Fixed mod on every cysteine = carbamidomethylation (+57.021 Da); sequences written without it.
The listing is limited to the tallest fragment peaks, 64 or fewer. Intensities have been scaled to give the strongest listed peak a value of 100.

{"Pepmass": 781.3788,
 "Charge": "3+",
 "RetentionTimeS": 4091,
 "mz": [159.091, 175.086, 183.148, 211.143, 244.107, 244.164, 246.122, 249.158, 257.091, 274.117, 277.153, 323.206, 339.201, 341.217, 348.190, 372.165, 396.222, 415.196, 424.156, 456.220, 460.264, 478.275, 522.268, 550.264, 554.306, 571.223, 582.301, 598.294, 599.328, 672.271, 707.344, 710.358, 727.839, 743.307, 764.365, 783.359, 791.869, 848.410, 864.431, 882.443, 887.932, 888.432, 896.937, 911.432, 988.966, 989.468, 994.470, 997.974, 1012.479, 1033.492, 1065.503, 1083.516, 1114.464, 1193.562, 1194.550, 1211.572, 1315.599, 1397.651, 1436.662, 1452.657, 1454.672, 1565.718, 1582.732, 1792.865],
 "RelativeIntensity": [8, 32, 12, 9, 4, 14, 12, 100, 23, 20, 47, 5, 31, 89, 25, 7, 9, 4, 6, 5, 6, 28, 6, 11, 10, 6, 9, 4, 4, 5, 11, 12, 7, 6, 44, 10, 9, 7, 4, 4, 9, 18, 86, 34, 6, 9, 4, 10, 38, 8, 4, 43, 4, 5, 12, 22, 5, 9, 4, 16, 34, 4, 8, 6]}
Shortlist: {"YIAW[+15.9949]PLQGWQATFGGGDHPPK": "90%"}
Chemical formula: C111H152N28O29
Protein's organism: Schistosoma japonicum
Observed mass: 2341.115 Da
Annotation:
159.09	imm(W)
183.15	int. PL-CO
211.14	int. PL
244.11	int. GW
244.16	y_2
246.12	int. AW[+15.9949]-CO
249.16	a_2
274.12	int. AW[+15.9949]
277.15	b_2
323.21	y_3-H2O
339.20	int. PLQ
341.22	y_3
348.19	b_3
372.17	int. QGW
396.22	int. PLQG
456.22	y_9++
460.26	y_4-H2O
478.28	y_4
522.27	a_4
550.26	b_4
582.30	int. PLQGW
707.34	y_7
710.36	int. PLQGWQ
727.84	y_14++
764.37	y_8
783.36	y_15-NH3++
791.87	y_15++
848.41	y_16++
887.93	y_17-H2O++
888.43	y_17-NH3++
896.94	y_17++
911.43	y_9
988.97	y_18-H2O++
989.47	y_18-NH3++
994.47	y_10-H2O
997.97	y_18++
1012.48	y_10
1033.49	y_19++
1065.50	y_11-H2O
1083.52	y_11
1193.56	y_12-H2O
1194.55	y_12-NH3
1211.57	y_12
1397.65	y_13
1436.66	y_14-H2O
1454.67	y_14
1565.72	y_15-NH3
1582.73	y_15
1792.87	y_17

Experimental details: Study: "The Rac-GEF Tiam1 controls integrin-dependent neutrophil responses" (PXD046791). The analysed material came from Mus musculus. The digesting enzyme was trypsin. Instrument: Orbitrap Fusion Lumos (fragmentation by HCD).